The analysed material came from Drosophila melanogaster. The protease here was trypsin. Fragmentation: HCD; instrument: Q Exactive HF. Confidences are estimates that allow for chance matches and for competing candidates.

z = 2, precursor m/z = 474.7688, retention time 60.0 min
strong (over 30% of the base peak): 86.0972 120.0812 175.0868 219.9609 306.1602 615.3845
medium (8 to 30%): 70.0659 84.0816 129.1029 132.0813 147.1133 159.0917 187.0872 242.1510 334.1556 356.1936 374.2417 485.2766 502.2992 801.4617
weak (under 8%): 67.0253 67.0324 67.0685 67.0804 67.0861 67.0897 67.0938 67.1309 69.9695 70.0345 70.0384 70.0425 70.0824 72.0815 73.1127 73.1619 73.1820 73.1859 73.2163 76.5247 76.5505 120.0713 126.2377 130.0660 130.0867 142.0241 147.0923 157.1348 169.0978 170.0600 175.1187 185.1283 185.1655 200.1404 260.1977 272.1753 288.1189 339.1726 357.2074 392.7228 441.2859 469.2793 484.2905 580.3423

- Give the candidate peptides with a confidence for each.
  FWLQNLK
Estimated probability: 99%

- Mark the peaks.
  K-NH3 immonium	84.0816
L/I immonium	86.0972
F immonium	120.0812
y(1)-H2O	129.1029
y(1)-NH3	130.0867
y(1)	147.1133
W immonium	159.0917
LQ internal	242.1510
y(2)	260.1977
a(2)	306.1602
b(2)	334.1556
LQN internal	356.1936
y(3)	374.2417
y(6)-NH3++	392.7228
LQNL internal	469.2793
y(4)-H2O	484.2905
y(4)-NH3	485.2766
y(4)	502.2992
y(5)	615.3845
y(6)	801.4617

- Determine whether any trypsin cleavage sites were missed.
  Missed sites: 0.

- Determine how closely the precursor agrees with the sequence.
  Calc. m/z 474.7687, error +0.2 ppm.

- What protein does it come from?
  Neuronal synaptobrevin (nSyb, Q9W0C1), residues 98 to 104; the same sequence is also encoded elsewhere (other genes: 1).